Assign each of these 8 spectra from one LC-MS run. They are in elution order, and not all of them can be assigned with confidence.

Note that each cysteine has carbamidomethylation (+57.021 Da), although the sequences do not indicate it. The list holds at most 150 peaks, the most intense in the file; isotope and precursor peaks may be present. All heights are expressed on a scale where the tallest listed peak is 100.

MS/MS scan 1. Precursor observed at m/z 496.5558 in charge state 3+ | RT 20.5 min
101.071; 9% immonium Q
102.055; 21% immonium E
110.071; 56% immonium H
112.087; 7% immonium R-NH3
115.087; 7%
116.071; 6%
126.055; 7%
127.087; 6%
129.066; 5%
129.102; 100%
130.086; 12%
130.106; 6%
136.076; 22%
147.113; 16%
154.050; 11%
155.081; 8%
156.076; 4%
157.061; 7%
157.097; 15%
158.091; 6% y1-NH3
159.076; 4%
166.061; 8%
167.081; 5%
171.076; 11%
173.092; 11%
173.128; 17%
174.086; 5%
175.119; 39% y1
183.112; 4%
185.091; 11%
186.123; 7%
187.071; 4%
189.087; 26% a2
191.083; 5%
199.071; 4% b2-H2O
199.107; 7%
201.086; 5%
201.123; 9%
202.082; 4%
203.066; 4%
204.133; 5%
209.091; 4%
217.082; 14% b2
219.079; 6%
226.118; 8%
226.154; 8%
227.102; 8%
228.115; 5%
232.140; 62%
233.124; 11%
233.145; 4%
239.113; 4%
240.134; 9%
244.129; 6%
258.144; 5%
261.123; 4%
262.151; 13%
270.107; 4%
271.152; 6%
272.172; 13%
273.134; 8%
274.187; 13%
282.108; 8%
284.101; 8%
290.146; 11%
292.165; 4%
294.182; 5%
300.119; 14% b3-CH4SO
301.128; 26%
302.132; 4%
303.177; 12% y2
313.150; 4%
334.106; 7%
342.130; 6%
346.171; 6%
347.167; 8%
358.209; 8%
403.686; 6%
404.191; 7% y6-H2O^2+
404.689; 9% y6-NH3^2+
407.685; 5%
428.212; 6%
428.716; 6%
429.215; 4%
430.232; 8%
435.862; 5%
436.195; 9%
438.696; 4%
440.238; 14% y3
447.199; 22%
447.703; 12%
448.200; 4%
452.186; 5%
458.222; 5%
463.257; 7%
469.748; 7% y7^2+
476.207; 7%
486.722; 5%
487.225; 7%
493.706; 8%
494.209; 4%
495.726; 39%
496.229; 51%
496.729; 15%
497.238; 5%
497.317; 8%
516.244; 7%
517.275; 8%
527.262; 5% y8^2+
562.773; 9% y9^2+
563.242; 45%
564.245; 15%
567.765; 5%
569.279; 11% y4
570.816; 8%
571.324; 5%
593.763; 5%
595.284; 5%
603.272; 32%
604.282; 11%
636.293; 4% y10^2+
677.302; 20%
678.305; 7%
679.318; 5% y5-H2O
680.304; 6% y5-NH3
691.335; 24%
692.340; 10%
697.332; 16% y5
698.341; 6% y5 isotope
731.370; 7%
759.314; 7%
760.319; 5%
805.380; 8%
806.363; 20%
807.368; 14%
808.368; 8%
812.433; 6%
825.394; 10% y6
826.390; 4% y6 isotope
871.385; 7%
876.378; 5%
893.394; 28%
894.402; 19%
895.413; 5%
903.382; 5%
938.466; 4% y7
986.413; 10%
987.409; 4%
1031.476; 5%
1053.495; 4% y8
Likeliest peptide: SEM(+15.99)ADLQQEHQR (prob. 0.99)

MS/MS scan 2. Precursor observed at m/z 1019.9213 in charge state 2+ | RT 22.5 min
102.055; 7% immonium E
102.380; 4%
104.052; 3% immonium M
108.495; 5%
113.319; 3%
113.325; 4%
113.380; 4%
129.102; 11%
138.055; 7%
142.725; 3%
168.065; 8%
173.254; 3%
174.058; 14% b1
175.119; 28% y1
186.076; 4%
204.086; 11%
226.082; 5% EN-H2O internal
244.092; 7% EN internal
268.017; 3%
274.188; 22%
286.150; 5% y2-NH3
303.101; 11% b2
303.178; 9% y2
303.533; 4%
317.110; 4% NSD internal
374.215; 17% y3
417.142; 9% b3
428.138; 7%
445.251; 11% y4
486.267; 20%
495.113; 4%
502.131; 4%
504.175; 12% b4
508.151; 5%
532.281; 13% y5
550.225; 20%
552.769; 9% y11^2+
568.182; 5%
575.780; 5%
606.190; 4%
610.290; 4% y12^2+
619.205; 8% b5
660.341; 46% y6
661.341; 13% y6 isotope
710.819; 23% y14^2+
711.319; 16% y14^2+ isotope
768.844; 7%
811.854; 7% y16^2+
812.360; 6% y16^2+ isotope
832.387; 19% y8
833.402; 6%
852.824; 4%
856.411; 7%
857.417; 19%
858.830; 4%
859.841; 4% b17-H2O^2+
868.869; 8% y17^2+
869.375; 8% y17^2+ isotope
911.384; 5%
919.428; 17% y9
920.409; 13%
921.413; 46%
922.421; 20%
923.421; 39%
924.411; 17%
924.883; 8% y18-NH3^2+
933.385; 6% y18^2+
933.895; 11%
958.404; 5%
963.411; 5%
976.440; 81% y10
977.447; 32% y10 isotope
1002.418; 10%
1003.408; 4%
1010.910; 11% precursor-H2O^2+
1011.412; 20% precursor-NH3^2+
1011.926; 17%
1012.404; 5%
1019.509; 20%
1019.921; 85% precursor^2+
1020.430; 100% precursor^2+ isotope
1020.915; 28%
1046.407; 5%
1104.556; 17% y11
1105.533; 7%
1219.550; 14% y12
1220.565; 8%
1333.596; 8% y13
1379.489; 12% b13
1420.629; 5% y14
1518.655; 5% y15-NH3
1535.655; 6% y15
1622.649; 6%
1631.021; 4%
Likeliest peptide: (+42.01)-MENSDSNDKGSGDQSAAQR (prob. 0.99)

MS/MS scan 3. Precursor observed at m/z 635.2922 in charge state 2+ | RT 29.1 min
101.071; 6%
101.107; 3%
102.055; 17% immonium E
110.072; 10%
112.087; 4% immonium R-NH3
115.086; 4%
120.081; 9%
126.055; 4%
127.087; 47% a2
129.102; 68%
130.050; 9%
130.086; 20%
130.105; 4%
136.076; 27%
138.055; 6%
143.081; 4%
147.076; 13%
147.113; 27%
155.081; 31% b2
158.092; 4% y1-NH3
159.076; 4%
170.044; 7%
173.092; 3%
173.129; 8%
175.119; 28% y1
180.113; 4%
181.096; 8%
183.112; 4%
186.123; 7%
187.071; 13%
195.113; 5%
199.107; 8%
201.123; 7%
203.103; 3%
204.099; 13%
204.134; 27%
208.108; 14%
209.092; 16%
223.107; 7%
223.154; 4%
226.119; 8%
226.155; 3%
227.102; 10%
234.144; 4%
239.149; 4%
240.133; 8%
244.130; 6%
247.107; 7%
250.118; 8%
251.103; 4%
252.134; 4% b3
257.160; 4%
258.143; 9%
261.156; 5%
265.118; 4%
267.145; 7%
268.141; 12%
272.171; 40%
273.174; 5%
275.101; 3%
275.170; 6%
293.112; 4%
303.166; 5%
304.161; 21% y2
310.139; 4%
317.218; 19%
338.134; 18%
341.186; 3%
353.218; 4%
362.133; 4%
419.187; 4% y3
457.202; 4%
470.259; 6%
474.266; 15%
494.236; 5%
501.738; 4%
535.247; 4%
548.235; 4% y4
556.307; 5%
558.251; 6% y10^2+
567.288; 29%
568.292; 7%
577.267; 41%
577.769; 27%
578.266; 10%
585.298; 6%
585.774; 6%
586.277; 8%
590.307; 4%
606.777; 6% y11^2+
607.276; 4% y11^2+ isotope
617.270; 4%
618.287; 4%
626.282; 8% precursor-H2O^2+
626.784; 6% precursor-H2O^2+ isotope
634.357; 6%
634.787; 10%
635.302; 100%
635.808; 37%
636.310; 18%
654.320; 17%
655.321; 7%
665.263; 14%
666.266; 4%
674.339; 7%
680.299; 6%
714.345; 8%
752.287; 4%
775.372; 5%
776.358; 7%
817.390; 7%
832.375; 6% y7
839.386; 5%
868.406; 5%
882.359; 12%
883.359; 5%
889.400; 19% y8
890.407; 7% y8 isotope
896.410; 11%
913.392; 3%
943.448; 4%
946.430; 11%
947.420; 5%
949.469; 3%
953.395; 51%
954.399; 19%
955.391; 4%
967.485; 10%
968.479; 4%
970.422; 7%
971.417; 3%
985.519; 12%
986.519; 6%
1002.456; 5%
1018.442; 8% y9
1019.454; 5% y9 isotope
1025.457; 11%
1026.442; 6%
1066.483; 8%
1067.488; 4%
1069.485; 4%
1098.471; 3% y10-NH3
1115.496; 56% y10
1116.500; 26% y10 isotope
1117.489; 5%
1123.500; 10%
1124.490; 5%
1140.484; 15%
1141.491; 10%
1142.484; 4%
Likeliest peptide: GPPEGGLNEDER (prob. 0.98)

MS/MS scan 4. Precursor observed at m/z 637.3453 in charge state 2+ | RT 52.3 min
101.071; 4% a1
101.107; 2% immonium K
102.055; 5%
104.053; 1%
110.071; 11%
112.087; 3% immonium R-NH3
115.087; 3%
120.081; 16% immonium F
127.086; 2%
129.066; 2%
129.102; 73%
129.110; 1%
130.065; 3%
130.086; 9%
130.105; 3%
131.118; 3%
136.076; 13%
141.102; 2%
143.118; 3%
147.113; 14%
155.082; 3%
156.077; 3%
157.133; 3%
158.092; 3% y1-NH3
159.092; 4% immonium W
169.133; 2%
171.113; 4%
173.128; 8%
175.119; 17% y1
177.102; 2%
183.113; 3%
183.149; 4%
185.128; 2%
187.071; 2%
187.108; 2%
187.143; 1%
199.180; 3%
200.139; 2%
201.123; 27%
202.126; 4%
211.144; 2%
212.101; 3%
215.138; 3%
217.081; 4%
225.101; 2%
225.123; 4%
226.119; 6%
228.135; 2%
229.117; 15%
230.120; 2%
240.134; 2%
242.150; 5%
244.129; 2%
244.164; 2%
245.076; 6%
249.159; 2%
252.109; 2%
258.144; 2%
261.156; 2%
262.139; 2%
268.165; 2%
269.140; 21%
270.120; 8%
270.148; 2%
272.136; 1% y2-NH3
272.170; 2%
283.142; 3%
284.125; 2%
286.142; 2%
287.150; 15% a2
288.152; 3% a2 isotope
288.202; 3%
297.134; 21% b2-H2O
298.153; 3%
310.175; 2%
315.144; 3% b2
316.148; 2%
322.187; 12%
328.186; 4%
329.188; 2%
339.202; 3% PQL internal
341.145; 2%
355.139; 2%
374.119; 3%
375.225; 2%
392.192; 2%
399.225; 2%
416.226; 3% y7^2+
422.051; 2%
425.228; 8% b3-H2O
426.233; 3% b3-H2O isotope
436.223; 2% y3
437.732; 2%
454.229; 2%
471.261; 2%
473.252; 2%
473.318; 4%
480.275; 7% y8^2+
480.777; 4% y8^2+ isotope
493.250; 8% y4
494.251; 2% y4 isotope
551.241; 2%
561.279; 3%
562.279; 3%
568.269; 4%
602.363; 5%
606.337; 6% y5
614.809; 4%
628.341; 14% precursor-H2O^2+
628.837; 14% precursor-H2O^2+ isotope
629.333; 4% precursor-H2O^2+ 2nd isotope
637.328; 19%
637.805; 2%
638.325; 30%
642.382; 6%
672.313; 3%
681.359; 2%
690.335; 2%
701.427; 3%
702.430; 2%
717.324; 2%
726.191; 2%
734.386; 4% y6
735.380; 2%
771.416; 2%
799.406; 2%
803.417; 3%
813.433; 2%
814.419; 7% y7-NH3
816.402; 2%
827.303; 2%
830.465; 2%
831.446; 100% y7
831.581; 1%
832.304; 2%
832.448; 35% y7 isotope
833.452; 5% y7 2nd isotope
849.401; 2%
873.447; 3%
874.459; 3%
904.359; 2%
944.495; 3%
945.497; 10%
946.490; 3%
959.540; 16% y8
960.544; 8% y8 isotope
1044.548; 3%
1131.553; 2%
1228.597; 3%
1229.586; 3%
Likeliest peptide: QWKPQLGFNR (prob. 0.98)

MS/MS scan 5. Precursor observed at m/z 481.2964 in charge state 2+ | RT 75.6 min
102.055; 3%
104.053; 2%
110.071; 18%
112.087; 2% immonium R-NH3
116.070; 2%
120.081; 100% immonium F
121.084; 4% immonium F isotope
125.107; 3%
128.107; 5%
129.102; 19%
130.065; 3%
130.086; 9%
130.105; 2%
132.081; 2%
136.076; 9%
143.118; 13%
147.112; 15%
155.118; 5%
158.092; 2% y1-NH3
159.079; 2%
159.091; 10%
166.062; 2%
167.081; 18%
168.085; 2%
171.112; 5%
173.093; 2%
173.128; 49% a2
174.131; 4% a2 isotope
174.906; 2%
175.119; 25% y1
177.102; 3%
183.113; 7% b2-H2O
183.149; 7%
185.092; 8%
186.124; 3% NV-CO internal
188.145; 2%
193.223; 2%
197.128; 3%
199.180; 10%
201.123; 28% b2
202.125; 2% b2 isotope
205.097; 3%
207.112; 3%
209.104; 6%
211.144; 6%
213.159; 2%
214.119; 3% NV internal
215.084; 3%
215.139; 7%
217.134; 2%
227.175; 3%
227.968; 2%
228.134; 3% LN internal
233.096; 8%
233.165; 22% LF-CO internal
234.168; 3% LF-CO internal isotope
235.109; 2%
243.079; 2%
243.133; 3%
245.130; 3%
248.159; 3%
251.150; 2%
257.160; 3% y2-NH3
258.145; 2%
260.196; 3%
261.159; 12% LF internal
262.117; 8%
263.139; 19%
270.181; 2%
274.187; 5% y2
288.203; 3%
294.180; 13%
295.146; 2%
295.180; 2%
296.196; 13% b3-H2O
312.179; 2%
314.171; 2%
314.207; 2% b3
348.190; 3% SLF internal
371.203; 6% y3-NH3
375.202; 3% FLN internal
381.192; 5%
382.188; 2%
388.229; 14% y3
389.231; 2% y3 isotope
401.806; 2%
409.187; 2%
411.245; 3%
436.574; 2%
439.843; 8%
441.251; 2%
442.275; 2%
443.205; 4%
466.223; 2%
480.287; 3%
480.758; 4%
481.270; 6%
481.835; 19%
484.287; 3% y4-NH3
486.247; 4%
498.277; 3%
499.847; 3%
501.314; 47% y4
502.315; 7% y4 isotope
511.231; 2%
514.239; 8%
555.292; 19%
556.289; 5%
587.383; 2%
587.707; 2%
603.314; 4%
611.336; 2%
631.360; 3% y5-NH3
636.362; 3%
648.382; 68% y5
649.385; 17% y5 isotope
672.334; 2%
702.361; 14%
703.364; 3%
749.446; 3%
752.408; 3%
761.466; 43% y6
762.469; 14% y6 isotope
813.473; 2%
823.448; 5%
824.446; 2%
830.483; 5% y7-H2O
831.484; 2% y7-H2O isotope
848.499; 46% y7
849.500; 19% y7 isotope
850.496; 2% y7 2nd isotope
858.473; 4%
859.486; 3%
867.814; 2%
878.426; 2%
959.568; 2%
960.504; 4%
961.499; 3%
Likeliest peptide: LSLFLNVR (prob. 0.99)

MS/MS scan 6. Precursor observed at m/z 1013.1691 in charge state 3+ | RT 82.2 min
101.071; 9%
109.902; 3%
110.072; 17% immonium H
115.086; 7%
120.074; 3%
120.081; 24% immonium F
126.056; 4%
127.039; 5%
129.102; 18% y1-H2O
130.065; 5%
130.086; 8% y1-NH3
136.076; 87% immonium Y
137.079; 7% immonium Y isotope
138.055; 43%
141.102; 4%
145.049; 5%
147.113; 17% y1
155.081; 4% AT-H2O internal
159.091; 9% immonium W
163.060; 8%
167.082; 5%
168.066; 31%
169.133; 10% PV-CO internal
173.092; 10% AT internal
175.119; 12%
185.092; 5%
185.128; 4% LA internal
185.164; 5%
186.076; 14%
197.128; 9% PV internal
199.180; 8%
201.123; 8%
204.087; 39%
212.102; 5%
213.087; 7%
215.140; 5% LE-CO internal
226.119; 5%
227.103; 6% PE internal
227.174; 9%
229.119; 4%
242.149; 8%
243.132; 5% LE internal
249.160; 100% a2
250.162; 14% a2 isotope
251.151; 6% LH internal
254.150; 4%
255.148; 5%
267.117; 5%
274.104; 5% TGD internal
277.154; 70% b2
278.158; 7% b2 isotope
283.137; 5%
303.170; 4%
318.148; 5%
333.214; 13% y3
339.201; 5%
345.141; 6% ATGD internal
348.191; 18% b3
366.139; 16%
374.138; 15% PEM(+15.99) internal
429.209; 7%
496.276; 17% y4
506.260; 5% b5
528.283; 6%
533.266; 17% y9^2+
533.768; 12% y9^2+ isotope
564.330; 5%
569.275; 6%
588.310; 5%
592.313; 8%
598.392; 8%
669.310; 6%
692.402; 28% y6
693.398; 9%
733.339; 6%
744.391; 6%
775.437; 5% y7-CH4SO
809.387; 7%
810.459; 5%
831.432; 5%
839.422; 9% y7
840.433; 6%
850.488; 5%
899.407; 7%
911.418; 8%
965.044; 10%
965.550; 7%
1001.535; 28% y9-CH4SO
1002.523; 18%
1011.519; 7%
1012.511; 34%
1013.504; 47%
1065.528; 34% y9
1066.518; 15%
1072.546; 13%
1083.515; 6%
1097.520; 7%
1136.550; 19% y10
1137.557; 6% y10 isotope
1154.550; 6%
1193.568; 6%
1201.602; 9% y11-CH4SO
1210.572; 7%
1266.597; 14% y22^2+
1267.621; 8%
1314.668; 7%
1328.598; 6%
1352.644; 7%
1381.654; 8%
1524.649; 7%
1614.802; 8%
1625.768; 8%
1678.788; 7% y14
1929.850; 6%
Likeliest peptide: YLATGDFGGNLHIWNLEAPEM(+15.99)PVYSVK (prob. 0.90)

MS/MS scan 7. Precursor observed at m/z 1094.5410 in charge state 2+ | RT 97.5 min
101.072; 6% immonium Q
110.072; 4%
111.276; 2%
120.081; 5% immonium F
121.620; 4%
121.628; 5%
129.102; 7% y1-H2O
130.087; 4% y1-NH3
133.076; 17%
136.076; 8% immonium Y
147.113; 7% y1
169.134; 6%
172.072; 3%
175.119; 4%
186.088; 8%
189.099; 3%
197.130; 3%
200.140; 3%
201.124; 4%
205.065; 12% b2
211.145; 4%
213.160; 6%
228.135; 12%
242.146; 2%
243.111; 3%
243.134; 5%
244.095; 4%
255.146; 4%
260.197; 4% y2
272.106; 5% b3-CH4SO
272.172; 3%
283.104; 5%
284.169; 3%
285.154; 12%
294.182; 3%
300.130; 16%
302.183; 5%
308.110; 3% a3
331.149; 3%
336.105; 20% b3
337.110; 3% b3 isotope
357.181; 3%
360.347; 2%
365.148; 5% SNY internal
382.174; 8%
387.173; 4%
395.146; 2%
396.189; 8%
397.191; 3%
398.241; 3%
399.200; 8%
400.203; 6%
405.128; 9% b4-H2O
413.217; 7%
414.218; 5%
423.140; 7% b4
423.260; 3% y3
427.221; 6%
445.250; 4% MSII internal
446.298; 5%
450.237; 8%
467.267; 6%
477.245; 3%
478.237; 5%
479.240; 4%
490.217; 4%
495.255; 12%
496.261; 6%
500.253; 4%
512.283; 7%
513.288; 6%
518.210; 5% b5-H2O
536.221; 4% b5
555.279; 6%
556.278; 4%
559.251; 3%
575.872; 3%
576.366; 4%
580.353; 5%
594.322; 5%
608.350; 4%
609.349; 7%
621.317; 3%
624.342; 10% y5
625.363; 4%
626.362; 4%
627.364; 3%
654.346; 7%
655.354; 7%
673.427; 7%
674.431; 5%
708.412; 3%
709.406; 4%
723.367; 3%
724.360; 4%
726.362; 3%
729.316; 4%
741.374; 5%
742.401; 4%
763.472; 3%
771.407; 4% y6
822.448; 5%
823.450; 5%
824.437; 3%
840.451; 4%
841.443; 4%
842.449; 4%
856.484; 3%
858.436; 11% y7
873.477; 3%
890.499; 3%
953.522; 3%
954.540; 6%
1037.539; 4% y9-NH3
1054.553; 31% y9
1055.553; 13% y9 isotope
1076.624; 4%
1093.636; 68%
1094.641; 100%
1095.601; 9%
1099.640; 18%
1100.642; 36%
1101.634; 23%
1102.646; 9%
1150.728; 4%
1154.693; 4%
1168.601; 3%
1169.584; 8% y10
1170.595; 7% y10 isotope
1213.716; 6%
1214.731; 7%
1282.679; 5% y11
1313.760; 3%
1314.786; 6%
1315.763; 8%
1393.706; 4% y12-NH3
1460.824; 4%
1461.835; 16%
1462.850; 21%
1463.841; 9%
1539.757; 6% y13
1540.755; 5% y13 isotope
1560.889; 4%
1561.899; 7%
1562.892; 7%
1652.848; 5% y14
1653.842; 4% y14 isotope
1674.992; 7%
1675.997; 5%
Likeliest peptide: M(+15.99)GMSIIEQLDPVSFSNYLK (prob. 0.75); or MGM(+15.99)SIIEQLDPVSFSNYLK (prob. 0.20)
These differ only in where the modification sits.

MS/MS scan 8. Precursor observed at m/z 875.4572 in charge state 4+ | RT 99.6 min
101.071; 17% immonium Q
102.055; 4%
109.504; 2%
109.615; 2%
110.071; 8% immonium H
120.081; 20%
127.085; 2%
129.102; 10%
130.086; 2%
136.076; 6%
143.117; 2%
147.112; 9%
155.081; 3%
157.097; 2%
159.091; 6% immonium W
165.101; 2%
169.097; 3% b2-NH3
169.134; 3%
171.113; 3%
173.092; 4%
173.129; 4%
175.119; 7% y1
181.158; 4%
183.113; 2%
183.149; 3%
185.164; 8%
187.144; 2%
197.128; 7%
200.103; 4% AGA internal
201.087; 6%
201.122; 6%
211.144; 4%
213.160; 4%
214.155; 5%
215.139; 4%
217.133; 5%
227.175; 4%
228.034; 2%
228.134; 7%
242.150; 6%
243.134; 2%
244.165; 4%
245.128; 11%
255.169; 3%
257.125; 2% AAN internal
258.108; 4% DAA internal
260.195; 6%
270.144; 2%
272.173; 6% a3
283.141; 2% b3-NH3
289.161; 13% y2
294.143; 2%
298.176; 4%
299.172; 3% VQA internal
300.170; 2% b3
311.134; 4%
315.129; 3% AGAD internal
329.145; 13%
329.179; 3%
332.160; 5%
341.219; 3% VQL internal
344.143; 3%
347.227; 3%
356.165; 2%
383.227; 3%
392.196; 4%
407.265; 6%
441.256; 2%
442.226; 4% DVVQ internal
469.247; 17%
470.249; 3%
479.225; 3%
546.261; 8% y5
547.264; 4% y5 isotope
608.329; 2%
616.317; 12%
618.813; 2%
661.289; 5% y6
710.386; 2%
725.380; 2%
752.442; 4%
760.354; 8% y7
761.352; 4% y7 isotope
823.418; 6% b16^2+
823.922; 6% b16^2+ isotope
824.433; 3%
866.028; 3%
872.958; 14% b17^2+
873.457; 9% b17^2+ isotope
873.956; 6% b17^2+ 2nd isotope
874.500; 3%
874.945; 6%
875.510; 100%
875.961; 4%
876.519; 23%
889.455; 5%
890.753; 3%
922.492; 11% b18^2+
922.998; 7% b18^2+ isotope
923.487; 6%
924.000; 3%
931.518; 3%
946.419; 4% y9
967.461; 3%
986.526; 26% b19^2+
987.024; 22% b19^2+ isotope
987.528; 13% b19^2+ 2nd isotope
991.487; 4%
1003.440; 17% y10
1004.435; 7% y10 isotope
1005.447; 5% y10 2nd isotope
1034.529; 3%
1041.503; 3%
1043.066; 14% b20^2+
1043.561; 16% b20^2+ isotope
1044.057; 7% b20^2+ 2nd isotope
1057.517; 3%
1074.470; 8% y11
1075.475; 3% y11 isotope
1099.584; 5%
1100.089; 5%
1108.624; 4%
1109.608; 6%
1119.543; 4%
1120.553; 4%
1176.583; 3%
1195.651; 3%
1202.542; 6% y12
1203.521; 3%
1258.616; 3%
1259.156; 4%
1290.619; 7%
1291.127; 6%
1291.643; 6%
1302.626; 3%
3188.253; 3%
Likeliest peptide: KGNTPLWLAANGGHLDVVQLLVQAGADVDAADNR (prob. 0.90)

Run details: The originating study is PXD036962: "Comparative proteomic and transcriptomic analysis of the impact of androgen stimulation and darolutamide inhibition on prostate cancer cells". Taxonomy: Homo sapiens. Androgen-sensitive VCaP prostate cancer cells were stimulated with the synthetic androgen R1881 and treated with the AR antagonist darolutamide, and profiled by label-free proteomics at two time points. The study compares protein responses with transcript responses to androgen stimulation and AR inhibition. Sample conditions: strain: VCaP; material: prostate cancer cell line. Protease: trypsin. Acquisition details: instrument Q Exactive Plus, fragmentation HCD.